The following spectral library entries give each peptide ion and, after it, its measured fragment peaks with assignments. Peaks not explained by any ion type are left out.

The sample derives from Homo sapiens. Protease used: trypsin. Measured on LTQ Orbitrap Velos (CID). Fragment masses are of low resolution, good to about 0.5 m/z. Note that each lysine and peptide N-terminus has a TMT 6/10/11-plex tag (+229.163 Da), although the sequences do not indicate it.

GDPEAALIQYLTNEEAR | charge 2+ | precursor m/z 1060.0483
375.2:3% y3
402.3:81% b2
403.2:14% b2 isotope
618.4:3% y5
628.4:12% b4
629.4:5% b4 isotope
671.5:3% a5
699.4:12% b5
700.4:3% b5 isotope
719.4:6% y6
742.5:4% a6
770.5:22% b6
771.5:4% b6 isotope
832.5:7% y7
833.4:3% y7 isotope
855.6:3% a7
883.5:22% b7
884.5:9% b7 isotope
995.5:13% y8
996.6:23% b8
997.6:12% b8 isotope
1105.6:3% y9-H2O
1123.6:16% y9
1124.6:19% b9
1125.6:11% b9 isotope
1236.7:16% y10
1237.7:11% y10 isotope
1287.8:5% b10
1349.8:10% y11
1350.7:6% y11 isotope
1400.9:4% b11
1401.9:3% b11 isotope
1420.9:7% y12
1422.0:7% y12 isotope
1491.9:10% y13
1492.9:10% y13 isotope
1700.0:4% y15-H2O
1701.0:7% y15-NH3
1702.0:4% y15-NH3 isotope
1718.0:100% y15
1719.0:87% y15 isotope
1744.9:4% b14
Confidence: almost certain